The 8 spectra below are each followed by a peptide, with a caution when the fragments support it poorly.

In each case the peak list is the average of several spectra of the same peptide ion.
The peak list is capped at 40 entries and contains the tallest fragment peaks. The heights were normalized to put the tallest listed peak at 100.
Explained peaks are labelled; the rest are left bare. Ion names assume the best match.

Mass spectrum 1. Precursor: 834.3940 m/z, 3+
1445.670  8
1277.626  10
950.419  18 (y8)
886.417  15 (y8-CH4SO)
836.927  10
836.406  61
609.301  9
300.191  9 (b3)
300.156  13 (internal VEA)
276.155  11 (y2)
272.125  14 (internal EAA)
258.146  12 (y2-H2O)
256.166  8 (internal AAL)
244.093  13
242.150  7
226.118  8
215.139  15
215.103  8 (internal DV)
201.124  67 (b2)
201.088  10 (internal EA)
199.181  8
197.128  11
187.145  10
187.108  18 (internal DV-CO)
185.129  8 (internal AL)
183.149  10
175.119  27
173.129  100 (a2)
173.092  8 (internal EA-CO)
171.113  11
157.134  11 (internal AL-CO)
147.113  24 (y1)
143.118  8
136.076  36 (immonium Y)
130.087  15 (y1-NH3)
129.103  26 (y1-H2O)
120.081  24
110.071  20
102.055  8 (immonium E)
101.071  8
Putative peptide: SIVEAALLDTM(ox)YDLPSM(ox)EDVEK - toss-up

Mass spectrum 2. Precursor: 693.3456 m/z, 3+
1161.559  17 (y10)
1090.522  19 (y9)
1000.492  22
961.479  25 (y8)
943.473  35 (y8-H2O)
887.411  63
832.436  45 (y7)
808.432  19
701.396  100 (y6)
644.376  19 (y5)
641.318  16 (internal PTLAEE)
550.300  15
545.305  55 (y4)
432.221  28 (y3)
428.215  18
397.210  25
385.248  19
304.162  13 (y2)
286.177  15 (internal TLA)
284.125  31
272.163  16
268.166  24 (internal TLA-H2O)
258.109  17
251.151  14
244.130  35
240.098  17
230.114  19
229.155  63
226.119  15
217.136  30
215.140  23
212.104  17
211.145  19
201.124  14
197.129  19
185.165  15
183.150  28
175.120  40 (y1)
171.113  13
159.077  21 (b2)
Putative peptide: SAVGYQPTLAEEMGVLQER - near certain

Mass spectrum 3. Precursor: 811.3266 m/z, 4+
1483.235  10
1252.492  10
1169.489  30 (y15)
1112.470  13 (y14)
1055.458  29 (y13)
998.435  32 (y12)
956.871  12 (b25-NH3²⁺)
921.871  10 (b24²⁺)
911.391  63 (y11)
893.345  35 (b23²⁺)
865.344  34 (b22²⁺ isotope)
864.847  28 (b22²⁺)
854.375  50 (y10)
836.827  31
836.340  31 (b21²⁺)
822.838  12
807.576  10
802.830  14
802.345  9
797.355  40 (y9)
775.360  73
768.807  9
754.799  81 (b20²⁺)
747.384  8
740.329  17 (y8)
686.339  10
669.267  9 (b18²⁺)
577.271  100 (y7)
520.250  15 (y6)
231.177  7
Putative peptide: SGGGHSGGSGGGHSGGSGGNYGGGSGSGGGSGGGYGGGSGSR - very likely

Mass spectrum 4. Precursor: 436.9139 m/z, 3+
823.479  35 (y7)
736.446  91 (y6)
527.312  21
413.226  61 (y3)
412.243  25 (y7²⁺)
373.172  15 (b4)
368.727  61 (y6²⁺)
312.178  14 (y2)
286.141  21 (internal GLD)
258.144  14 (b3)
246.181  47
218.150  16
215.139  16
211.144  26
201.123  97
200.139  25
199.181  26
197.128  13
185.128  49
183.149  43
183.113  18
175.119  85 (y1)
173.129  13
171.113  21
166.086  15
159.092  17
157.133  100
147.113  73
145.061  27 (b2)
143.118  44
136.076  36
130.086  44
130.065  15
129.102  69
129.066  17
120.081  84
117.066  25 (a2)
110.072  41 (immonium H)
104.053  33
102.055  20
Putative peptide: SGLDLSPIITHR - near certain

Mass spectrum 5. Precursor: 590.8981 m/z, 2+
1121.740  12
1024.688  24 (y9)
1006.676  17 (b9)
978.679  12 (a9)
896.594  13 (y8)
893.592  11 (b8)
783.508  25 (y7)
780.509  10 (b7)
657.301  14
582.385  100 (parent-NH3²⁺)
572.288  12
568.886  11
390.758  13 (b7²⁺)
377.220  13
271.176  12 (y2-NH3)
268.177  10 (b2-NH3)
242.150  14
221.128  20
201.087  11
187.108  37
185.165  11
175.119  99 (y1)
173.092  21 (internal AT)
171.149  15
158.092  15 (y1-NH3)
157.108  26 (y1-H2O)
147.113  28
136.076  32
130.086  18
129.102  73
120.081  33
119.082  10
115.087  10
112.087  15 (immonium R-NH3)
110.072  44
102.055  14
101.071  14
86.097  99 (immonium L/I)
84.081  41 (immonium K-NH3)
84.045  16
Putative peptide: RKLPATIILR - near certain

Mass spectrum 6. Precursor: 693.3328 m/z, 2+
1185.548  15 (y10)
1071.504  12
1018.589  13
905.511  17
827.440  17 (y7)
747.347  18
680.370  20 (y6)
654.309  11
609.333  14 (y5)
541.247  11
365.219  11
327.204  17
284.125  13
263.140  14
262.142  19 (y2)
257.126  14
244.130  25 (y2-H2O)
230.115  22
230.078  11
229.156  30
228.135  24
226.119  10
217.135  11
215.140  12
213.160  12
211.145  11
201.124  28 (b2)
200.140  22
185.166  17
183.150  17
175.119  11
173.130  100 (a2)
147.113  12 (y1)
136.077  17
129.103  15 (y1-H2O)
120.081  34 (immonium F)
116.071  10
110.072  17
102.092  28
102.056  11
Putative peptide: SLN(deam)N(deam)QFASFIDK - very likely

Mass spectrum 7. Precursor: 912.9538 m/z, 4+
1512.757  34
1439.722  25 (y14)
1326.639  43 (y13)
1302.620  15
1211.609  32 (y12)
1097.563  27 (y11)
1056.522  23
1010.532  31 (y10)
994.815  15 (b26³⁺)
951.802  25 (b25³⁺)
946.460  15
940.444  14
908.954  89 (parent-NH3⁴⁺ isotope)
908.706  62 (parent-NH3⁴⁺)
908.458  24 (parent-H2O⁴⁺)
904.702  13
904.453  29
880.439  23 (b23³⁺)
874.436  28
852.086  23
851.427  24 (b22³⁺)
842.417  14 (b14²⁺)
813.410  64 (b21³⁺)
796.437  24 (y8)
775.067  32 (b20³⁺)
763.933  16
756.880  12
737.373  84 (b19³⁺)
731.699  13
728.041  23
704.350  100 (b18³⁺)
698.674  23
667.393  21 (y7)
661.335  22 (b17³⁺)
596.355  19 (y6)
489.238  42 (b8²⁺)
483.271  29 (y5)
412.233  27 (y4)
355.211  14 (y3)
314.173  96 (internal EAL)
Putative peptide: RRPGMYTDTTRPNHLGQEVIDNSVDEALAGHAK - very likely

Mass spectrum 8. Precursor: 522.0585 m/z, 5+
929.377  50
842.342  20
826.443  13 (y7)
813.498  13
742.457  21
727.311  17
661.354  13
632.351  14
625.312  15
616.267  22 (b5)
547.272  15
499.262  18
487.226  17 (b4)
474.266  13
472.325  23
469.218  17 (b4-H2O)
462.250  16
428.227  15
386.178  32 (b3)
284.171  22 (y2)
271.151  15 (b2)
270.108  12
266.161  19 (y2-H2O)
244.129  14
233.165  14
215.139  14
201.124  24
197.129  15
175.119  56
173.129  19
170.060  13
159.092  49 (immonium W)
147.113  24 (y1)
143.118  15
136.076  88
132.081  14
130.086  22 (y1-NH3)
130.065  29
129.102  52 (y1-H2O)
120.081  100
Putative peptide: RNDTEWYEHLPPEIDSQLVHK - very likely

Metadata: Species: Escherichia coli. The data were collected using HCD fragmentation.